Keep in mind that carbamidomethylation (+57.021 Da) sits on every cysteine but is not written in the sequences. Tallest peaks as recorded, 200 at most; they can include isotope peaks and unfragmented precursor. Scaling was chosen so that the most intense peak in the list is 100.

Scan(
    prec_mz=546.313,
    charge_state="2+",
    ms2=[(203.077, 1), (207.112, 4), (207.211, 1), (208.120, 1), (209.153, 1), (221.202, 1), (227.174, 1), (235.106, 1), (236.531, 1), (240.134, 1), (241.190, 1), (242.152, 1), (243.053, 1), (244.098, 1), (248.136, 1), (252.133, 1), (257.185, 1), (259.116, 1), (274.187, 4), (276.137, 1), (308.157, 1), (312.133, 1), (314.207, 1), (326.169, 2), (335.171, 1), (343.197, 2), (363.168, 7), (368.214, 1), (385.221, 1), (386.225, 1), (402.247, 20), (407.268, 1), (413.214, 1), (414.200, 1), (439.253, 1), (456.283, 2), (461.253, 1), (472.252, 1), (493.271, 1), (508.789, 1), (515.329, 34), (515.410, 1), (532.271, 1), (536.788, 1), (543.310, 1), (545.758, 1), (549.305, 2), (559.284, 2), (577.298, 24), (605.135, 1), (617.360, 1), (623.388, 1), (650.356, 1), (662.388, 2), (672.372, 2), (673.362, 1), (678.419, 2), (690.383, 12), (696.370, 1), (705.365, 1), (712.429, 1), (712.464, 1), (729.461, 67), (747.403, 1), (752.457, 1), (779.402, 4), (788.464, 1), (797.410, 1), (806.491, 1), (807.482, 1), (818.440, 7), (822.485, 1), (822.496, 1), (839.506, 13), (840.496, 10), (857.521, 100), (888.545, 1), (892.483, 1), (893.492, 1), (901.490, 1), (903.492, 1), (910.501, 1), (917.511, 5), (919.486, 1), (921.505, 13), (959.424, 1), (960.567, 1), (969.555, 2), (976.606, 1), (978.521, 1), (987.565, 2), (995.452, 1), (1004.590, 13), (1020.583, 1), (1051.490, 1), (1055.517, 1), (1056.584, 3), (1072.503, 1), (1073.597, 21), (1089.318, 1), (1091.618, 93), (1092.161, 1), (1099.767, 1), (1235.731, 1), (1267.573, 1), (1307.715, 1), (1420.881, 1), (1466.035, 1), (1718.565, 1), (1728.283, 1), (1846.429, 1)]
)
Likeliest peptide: SFQK(hib)IQVR
Assignment confidence: 0.90
Mods: hydroxyisobutyrylation on K4; Molecular formula: C49H82N14O14; Share of listed intensity explained: 80%; Bond coverage: 7 of 7; Source protein: Small ribosomal subunit protein eS7 (Rps7, P62082); Residues: 71-78; Precursor neutral mass: 1090.611 Da; Residues the ladder does not order: none
What each peak is:
207.112	a2
235.106	b2
242.152	IQ internal
274.187	y2
335.171	a3
343.197	QK(hib) internal
363.168	b3
385.221	y3-NH3
402.247	y3
456.283	QK(hib)I internal
515.329	y4
549.305	a4
559.284	b4-H2O
577.298	b4
662.388	a5
672.372	b5-H2O
673.362	b5-NH3
690.383	b5
712.429	y5-NH3
729.461	y5
818.440	b6
840.496	y6-NH3
857.521	y6
917.511	b7
987.565	y7-NH3
1004.590	y7
1091.618	p

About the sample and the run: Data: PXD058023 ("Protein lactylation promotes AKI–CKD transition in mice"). The sample is from Mus musculus. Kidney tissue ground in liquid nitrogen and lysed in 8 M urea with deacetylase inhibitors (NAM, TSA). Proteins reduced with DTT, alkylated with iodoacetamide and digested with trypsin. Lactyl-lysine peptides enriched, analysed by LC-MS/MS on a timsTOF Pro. Sample conditions: material: kidney. Protease for the digest: trypsin. MS used: timsTOF Pro. Note that fragments of known charge are reported as if singly charged.